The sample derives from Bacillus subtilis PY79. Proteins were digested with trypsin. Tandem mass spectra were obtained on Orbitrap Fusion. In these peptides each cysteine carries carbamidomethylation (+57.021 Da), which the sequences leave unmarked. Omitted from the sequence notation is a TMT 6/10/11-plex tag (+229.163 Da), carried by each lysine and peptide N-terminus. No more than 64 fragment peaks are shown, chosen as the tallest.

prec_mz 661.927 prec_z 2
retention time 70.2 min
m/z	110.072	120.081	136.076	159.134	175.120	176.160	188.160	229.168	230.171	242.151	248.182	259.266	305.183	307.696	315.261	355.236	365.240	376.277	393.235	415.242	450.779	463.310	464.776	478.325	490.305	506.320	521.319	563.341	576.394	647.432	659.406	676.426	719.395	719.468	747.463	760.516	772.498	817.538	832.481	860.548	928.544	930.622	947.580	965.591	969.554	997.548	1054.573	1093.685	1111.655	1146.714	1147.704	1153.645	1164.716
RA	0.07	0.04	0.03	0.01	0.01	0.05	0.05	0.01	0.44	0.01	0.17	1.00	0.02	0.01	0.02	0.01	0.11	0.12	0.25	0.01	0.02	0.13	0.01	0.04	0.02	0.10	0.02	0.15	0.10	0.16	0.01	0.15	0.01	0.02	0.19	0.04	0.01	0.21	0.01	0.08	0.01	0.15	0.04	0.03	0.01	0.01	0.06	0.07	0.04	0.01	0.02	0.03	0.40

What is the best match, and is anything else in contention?
* YIGLALSK (0.99)

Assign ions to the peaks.
230.171 is tag ion, 393.235 is b1, 817.538 is y6, 747.463 is b5, 647.432 is y4, 930.622 is y7, 563.341 is b3, 676.426 is b4, 463.310 is y2, 376.277 is y1, 365.240 is a1, 506.320 is b2, 576.394 is y3, 860.548 is b6, 478.325 is a2, 760.516 is y5, 947.580 is b7, 136.076 is Imm-Y, 719.468 is a5, 242.151 is internal GLA, 355.236 is internal IGLA